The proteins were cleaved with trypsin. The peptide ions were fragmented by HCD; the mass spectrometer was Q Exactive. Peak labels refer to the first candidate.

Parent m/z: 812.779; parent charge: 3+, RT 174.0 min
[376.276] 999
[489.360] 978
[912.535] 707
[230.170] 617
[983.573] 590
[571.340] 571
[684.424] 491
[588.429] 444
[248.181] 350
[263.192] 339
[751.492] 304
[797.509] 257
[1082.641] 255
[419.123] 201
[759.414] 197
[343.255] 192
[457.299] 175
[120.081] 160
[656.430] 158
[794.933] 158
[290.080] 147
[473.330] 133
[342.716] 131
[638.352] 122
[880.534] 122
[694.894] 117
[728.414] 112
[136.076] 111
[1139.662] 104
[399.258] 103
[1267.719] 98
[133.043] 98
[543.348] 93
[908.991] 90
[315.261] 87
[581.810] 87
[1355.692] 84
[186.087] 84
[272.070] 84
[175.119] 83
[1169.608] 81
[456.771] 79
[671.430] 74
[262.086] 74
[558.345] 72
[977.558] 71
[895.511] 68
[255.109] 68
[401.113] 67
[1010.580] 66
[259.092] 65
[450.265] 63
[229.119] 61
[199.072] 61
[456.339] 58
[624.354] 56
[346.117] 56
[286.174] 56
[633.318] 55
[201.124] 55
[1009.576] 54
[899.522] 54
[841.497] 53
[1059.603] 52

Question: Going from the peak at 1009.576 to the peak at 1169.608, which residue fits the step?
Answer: They sit 160.032 apart, and that matches cysteine (C) with carbamidomethylation (residue mass 160.031).

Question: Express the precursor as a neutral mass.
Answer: 2435.315 Da; that is (m/z − 1.00728) times 3.

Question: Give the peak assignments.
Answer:
133.043  Imm-C(cam)
136.076  Imm-Y
186.087  int. GQ
201.124  int. LD-CO
229.119  int. LD
230.170  tag ion
259.092  int. EE
262.086  int. C(+57.02)E-CO
272.070  int. C(+57.02)E-H2O
290.080  int. C(+57.02)E
315.261  a1
343.255  b1
346.117  int. GQC(+57.02)
376.276  y1
401.113  int. C(+57.02)EE-H2O
419.123  int. C(+57.02)EE
457.299  b2
489.360  y2
543.348  a3
571.340  b3
588.429  y3
656.430  a4
684.424  b4
751.492  y4
797.509  b5
880.534  y5
895.511  b6-NH3
912.535  b6
983.573  b7
1009.576  y6
1010.580  y6+i
1082.641  b8
1139.662  b9
1169.608  y7
1267.719  b10

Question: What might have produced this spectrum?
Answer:
1. (+229.16)-INNLLDAVGQC(+57.02)EEYVLK(+229.16): 99%